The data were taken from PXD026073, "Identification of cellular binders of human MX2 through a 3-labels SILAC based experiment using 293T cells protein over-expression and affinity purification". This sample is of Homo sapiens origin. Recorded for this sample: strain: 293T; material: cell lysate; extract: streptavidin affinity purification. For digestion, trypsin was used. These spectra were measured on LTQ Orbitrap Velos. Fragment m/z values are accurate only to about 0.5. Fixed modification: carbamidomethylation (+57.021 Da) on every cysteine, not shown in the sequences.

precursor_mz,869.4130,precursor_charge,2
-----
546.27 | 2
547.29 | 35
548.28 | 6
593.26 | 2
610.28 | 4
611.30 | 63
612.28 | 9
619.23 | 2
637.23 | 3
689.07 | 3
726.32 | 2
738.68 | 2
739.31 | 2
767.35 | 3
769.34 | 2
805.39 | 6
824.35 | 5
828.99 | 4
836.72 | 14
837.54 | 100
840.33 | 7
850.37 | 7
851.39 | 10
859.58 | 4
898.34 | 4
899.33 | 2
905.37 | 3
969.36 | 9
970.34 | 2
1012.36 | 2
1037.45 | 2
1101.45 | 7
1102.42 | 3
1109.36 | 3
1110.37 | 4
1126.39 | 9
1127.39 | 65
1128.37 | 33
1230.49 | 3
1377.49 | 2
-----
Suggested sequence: TCVFEK(+4.03)ENDPSVM(+15.99)R(+6.02) (very strong, 99%)
PTMs: a SILAC label on K6, oxidation on M13 and a heavy SILAC label on R14
Formula: C65[13C]6H110[2H]4N20O26S2
Calculated monoisotopic mass: 1736.8107 Da
Cleavages seen: 7 of 13
From protein: Acetyl-CoA carboxylase 1 (ACACA, Q13085)
Organism: Homo sapiens
Order not shown by the fragments: T1-V3, P10-R14
Fragment assignments:
-----
546.27 | 2 "unknown"
547.29 | 35 "unknown"
548.28 | 6 "unknown"
593.26 | 2 "y5-H2O"
610.28 | 4 "unknown"
611.30 | 63 "y5"
612.28 | 9 "y5 isotope"
619.23 | 2 "b5-H2O"
637.23 | 3 "b5"
689.07 | 3 "unknown"
726.32 | 2 "y6"
738.68 | 2 "unknown"
739.31 | 2 "unknown"
767.35 | 3 "unknown"
769.34 | 2 "b6"
805.39 | 6 "unknown"
824.35 | 5 "unknown"
828.99 | 4 "unknown"
836.72 | 14 "unknown"
837.54 | 100 "unknown"
840.33 | 7 "y7"
850.37 | 7 "unknown"
851.39 | 10 "unknown"
859.58 | 4 "unknown"
898.34 | 4 "b7"
899.33 | 2 "b7 isotope"
905.37 | 3 "unknown"
969.36 | 9 "y8"
970.34 | 2 "y8 isotope"
1012.36 | 2 "b8"
1037.45 | 2 "unknown"
1101.45 | 7 "y9"
1102.42 | 3 "y9 isotope"
1109.36 | 3 "b9-H2O"
1110.37 | 4 "b9-NH3"
1126.39 | 9 "unknown"
1127.39 | 65 "b9"
1128.37 | 33 "b9 isotope"
1230.49 | 3 "y10"
1377.49 | 2 "y11"
-----